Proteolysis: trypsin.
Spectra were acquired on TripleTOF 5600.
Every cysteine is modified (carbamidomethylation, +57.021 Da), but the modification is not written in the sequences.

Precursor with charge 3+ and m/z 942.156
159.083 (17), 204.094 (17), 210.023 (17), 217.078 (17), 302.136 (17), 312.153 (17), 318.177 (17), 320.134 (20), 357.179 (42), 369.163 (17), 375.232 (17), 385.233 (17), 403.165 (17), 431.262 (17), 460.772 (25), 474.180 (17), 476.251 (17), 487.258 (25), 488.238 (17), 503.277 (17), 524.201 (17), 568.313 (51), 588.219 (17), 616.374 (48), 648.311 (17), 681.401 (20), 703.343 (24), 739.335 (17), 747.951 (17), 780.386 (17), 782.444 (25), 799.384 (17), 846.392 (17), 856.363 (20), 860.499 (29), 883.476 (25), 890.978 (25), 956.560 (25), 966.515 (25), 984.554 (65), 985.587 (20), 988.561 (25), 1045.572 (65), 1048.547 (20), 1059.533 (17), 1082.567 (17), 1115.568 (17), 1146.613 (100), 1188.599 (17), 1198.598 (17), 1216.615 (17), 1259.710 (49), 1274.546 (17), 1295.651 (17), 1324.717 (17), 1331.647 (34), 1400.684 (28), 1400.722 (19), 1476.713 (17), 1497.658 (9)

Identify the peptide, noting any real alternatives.
RGPTGVITTTMTDSFLTGQMLLQDLK
Posterior probability: 0.99

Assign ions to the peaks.
503.277 -> y4, 616.374 -> y5, 860.499 -> y7, 988.561 -> y8, 1045.572 -> y9, 1146.613 -> y10, 1259.710 -> y11, 568.313 -> b6, 681.401 -> b7, 782.444 -> b8, 984.554 -> b10, 1115.568 -> b11, 1216.615 -> b12, 1331.647 -> b13, 1198.598 -> y22-NH3^2, 1400.684 -> b14-H2O

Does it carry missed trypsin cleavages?
No cut occurred after R1, so the count is 1.

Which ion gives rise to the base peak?
mz=1146.613; ion=y10; description=the last 10 residues (TGQMLLQDLK), charge 1+

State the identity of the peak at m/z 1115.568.
The peak at m/z 1115.568 is the ion b11, which here means the first 11 residues (RGPTGVITTTM), charge 1+.

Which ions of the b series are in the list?
b6, b7, b8, b10, b11, b12 and b13.